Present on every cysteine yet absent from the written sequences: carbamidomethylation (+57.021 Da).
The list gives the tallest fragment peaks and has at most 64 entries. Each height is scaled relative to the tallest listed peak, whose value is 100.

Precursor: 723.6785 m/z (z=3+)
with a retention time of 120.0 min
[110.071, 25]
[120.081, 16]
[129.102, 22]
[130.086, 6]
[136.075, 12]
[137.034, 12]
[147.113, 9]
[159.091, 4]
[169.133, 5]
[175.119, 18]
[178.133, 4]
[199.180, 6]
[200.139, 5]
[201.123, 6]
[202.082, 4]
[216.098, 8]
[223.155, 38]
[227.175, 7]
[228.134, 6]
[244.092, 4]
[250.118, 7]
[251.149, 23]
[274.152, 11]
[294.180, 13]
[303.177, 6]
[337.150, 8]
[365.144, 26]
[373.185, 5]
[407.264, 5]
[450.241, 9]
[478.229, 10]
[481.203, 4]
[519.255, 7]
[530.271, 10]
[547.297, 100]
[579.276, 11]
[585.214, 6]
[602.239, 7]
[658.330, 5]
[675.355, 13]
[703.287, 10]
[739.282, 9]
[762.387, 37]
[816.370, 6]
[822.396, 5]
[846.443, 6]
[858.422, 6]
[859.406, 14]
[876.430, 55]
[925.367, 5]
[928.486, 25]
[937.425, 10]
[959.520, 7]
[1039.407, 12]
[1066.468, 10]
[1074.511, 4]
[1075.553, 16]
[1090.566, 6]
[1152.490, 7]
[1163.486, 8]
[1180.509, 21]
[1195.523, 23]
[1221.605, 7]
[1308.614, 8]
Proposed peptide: GGLDLTKDDENINSQPFQR + a sodium ion in place of a proton (+21.982 Da) (site open) (90%)
Observed mass: 2168.014 Da
Fragment matches: Imm-F at 120.08, y1 at 175.12, a3 at 200.14, internal NS at 202.08, internal SQ at 216.10, b3 at 228.13, internal EN at 244.09, y4++ at 274.15, y2 at 303.18, a4 at 337.15, b4 at 365.14, y6-NH3++ at 373.19, y3 at 450.24, b5 at 478.23, y4-NH3 at 530.27, y4 at 547.30, b6 at 579.28, y5-NH3 at 658.33, y5 at 675.36, y6 at 762.39, b8 at 822.40, y7-H2O at 858.42, y7-NH3 at 859.41, y7 at 876.43, b9 at 937.43, b10 at 1066.47, b11-NH3 at 1163.49, b11 at 1180.51

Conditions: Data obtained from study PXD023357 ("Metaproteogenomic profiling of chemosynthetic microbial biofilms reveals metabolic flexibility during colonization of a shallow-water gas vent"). Experimental condition: organism: microbial mat metagenome (Epsilon- and Gammaproteobacteria); material: filamentous microbial biofilm; setting: shallow-water marine gas vent, about 3 m depth; extract: total protein, Laemmli buffer and urea, in-gel trypsin digest; method: label-free nanoLC-MS/MS, C18, Q Exactive HF, data-dependent acquisition. Proteins were digested with trypsin.